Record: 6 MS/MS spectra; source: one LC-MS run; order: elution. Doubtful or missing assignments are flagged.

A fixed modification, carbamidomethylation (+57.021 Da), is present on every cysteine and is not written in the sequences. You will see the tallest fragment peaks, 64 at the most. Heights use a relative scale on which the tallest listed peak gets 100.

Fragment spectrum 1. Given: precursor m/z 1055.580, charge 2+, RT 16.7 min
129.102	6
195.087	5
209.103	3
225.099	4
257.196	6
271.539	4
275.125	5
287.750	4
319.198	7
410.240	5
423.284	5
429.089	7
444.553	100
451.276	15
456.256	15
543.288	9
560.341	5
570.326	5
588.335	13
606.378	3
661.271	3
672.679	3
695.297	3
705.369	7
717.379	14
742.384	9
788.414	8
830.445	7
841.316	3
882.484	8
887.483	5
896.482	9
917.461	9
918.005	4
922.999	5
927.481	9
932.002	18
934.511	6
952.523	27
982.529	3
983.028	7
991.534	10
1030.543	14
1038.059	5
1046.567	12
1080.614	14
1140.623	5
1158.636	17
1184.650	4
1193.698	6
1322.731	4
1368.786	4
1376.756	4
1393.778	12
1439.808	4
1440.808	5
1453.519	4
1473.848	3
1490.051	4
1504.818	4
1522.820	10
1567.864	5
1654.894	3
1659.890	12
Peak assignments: y3 319.198 | y4 456.256 | y5 543.288 | y7 742.384 | y9 952.523 | y10 1080.614 | y11 1193.698 | y12 1322.731 | y13 1393.778 | y14 1522.820 | y15 1659.890 | y15++ 830.445 | y17++ 927.481 | y18++ 991.534 | b2 257.196 | b4 451.276 | b5 588.335 | b6 717.379 | b7 788.414 | b8 917.461 | b9 1030.543 | b10 1158.636 | b12 1368.786 | b13 1439.808 | b14 1567.864 | b15 1654.894 | b16++ 896.482 | b17++ 932.002 | b18++ 982.529 | y1-H2O 129.102 | y9-H2O 934.511 | y13-NH3 1376.756 | y14-H2O 1504.818 | y18-NH3++ 983.028 | b5-H2O 570.326 | b10-H2O 1140.623 | b16-H2O++ 887.483 | b17-H2O++ 922.999 | a4 423.284 | a5 560.341 | prec-H2O++ 1046.567 | int(GH) 195.087 | int(HA) 209.103 | int(SH) 225.099 | int(HH) 275.125 | int(PLAQ) 410.240 | b13 isotope 1440.808
Likeliest peptide: KKGHHEAEIKPLAQSHATK 99%
Calculated mass: 2109.1443 Da
Bond coverage: 16 of 18
Protein's organism: Homo sapiens

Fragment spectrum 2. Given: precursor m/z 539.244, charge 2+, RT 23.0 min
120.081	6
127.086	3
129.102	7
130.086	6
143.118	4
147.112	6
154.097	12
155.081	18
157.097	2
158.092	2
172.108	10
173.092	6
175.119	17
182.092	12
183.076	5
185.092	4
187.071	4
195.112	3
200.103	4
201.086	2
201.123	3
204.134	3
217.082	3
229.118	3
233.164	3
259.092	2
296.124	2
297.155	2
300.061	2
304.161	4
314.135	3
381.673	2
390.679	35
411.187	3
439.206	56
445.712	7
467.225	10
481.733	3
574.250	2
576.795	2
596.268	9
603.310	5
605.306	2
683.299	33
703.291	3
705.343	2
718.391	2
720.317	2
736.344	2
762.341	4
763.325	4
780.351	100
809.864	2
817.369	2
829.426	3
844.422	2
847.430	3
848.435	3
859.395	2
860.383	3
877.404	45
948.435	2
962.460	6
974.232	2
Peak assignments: y1 175.119 | y2 304.161 | y3 467.225 | y4 596.268 | y5 683.299 | y6 780.351 | y6++ 390.679 | y7 877.404 | y7++ 439.206 | y8 948.435 | b2 200.103 | b3 297.155 | y1-NH3 158.092 | y6-H2O 762.341 | y6-NH3 763.325 | y6-H2O++ 381.673 | y7-H2O 859.395 | y7-NH3 860.383 | b2-H2O 182.092 | b2-NH3 183.076 | a2 172.108 | int(PS-CO) 157.097 | int(PS) 185.092 | int(PP) 195.112 | int(SE) 217.082 | int(PSE-H2O) 296.124 | int(PSE) 314.135 | int(PPSE) 411.187 | int(PPSEY) 574.250 | int(PPSEYE) 703.291
Likeliest peptide: QAPPSEYER at M+1 80%; or Q(+0.98)APPSEYER 5%
Either deamidation, or the instrument picked a heavier isotope.
Protein's organism: Homo sapiens

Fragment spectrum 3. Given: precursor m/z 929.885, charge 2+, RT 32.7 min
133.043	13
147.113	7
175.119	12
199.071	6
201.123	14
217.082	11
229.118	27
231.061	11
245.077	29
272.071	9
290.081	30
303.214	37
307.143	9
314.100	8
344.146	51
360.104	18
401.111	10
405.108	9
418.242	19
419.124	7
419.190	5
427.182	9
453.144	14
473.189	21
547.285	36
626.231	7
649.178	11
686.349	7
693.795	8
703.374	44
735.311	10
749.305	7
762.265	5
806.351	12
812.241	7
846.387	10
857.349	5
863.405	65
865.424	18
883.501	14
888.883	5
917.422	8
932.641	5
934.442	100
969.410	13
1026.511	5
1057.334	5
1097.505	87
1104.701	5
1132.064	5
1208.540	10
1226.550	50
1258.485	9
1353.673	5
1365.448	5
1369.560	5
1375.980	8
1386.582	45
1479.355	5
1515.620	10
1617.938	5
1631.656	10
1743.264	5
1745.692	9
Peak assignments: y1 147.113 | y2 303.214 | y3 418.242 | y4 547.285 | y6 703.374 | y7 863.405 | y8 934.442 | y9 1097.505 | y10 1226.550 | y11 1386.582 | y11++ 693.795 | y12 1515.620 | y14 1745.692 | b2 229.118 | b3 344.146 | b4 473.189 | b6 762.265 | y6-NH3 686.349 | y7-NH3 846.387 | y8-NH3 917.422 | y10-H2O 1208.540 | y11-NH3 1369.560 | y12-H2O++ 749.305 | a2 201.123 | int(DE-CO) 217.082 | int(DD) 231.061 | int(DE) 245.077 | int(EC-H2O) 272.071 | int(EC) 290.081 | int(DDE) 360.104 | int(ECE-H2O) 401.111 | int(DEC) 405.108 | int(ECE) 419.124 | int(CEY) 453.144 | imm(C(cam)) 133.043
Likeliest peptide: LDDECEYACGVEDRK 99%
Calculated mass: 1857.7509 Da
Bond coverage: 13 of 14
Protein's organism: Homo sapiens

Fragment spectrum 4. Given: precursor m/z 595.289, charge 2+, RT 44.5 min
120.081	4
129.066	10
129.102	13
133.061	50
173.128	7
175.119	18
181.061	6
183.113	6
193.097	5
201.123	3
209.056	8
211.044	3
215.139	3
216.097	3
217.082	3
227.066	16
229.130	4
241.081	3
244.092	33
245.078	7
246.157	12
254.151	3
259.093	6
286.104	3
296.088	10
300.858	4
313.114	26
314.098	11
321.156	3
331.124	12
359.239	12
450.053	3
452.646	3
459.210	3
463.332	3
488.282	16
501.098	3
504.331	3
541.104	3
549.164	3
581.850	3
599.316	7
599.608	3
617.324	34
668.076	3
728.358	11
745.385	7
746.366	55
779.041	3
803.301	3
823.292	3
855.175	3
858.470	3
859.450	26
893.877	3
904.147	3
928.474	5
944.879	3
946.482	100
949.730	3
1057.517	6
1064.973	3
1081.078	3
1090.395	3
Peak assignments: y1 175.119 | y2 246.157 | y3 359.239 | y4 488.282 | y5 617.324 | y6 746.366 | y7 859.450 | y8 946.482 | b2 244.092 | b3 331.124 | y2-NH3 229.130 | y5-H2O 599.316 | y6-H2O 728.358 | y8-H2O 928.474 | y9-NH3 1057.517 | b2-NH3 227.066 | b3-H2O 313.114 | b3-NH3 314.098 | a2 216.097 | int(SL-CO) 173.128 | int(SL-H2O) 183.113 | int(SL) 201.123 | int(Q(+0.98)E-H2O) 241.081 | int(Q(+0.98)E) 259.093 | int(SLQ(+0.98)E) 459.210
Likeliest peptide: DQSLQ(+0.98)EELAR 99%
Calculated mass: 1188.5622 Da
Bond coverage: 8 of 9
Protein's organism: Homo sapiens

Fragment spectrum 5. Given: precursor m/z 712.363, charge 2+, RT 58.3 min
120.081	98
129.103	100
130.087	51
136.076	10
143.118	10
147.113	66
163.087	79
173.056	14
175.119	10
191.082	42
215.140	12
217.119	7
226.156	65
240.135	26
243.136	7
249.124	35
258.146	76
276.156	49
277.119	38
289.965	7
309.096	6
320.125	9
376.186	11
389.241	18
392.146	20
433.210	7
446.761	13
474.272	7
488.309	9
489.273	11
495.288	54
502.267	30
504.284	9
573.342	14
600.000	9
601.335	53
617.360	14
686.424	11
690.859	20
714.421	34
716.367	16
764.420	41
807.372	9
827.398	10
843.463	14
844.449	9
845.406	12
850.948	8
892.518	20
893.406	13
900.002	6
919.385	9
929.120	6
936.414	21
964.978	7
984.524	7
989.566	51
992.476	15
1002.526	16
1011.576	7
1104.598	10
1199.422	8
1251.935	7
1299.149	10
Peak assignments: y1 147.113 | y2 276.156 | y3 389.241 | y4 488.309 | y6 764.420 | y7 892.518 | y7++ 446.761 | y8 989.566 | y8++ 495.288 | y9 1104.598 | b1 191.082 | b2 320.125 | b6 807.372 | b7 936.414 | y1-H2O 129.103 | y1-NH3 130.087 | y2-H2O 258.146 | b7-NH3 919.385 | a1 163.087 | int(IE-CO) 215.140 | int(PK) 226.156 | int(IE) 243.136 | int(FE-CO) 249.124 | int(FE) 277.119 | int(FEV) 376.186 | int(FEVI) 489.273 | int(PKFE) 502.267 | int(KFEV) 504.284 | int(PKFEV) 601.335 | int(PKFEVI) 714.421 | imm(F) 120.081
Likeliest peptide: (+43.01)-FEDPKFEVIEK 99%
Calculated mass: 1422.7031 Da
Bond coverage: 10 of 10
Protein's organism: Homo sapiens

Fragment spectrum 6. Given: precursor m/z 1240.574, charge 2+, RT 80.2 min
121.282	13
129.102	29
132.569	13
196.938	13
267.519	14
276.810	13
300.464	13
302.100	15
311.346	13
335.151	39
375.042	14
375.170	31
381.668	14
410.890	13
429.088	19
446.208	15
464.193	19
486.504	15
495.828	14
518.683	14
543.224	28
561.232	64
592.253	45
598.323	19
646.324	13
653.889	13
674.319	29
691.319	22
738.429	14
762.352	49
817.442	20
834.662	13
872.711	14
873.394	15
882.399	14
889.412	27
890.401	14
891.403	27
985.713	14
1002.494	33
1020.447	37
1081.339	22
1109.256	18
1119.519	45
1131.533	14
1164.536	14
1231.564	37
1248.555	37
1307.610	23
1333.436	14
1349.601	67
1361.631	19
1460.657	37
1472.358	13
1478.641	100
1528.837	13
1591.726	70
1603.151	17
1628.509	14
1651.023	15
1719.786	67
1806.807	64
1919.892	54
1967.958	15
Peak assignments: y2 335.151 | y3 464.193 | y4 592.253 | y5 691.319 | y6 762.352 | y7 891.403 | y8 1020.447 | y9 1119.519 | y10 1248.555 | y11 1349.601 | y12 1478.641 | y13 1591.726 | y14 1719.786 | y15 1806.807 | y16 1919.892 | b3 375.170 | b4 446.208 | b5 561.232 | b6 674.319 | b8 889.412 | b9 1002.494 | b10 1131.533 | b12 1361.631 | y7-H2O 873.394 | y12-H2O 1460.657 | b5-H2O 543.224 | a6 646.324 | prec-H2O++ 1231.564 | int(DAD) 302.100
Likeliest peptide: KMDADLSQLQ(+0.98)TEVEEAVQECR 99%
Calculated mass: 2479.1207 Da
Bond coverage: 17 of 20
Protein's organism: Homo sapiens

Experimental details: Species: Homo sapiens. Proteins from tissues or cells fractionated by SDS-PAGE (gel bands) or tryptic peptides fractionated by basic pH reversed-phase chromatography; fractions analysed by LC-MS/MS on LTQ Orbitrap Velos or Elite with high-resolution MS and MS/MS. Conditions of this sample: clinical group: histologically normal; time: adult; material: heart; extract: basic reversed-phase peptide fractionation; method: basic reversed-phase fractionation, LTQ Orbitrap Elite; fraction: 18. Cleavage enzyme: trypsin. Fragmentation was carried out by HCD.